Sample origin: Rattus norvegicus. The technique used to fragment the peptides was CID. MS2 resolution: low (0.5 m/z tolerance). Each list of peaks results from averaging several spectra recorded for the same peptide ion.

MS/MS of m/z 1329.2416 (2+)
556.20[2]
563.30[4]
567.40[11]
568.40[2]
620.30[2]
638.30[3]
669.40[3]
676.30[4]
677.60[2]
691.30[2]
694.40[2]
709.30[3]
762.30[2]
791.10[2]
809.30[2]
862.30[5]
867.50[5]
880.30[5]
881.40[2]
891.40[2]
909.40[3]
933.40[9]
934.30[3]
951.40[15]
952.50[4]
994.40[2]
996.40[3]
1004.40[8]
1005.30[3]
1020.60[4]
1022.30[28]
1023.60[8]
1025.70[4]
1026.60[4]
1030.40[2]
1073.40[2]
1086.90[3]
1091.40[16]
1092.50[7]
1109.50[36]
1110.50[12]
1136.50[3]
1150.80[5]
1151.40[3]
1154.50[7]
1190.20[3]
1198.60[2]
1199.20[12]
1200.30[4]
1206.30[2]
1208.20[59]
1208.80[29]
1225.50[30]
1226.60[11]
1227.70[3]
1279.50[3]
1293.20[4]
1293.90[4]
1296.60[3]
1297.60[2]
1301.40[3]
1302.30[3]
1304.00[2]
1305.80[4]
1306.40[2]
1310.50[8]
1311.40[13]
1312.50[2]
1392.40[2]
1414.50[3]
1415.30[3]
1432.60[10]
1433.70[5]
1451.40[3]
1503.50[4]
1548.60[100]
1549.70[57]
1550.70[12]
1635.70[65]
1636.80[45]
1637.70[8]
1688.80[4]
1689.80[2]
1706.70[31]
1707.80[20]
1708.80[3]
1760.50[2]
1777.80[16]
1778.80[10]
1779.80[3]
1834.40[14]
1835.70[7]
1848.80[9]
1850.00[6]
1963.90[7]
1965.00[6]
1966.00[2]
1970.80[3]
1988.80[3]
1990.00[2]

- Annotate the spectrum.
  {"556.20": "y5+", "1154.50": "y10+", "1225.50": "y11+ +A", "1548.60": "y14+ +PLI", "1635.70": "y15+ +S", "1706.70": "y16+ +A", "1777.80": "y17+ +A", "1848.80": "y18+ +A", "1963.90": "y19+ +D", "1208.20": "y23++", "809.30": "b7+", "951.40": "b9+ +AA", "1022.30": "b10+ +A", "1109.50": "b11+ +S", "1206.30": "b12+ +P", "1432.60": "b14+ +LI", "1503.50": "b15+ +A", "1988.80": "b19+", "1136.50": "y10-H2O+", "1688.80": "y16-H2O+", "1199.20": "y23-H2O++", "676.30": "b6-H2O+", "862.30": "b8-H2O+", "933.40": "b9-H2O+", "1004.40": "b10-H2O+", "1091.40": "b11-H2O+", "1414.50": "b14-H2O+", "1970.80": "b19-H2O+", "994.40": "a10+", "952.50": "b9+ isotope", "1110.50": "b11+ isotope", "1226.60": "y11+ isotope", "1415.30": "b14-H2O+ isotope", "1549.70": "y14+ isotope", "1636.80": "y15+ isotope", "1707.80": "y16+ isotope", "1778.80": "y17+ isotope", "1850.00": "y18+ isotope", "1965.00": "y19+ isotope", "1990.00": "b19+ isotope"}

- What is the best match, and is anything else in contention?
  1) EIPQLLDAAASPLIAEQEVLQALPK - 99%

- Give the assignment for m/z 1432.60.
  The identity of the m/z 1432.60 peak is b14+: the first 14 residues (EIPQLLDAAASPLI), charge 1+.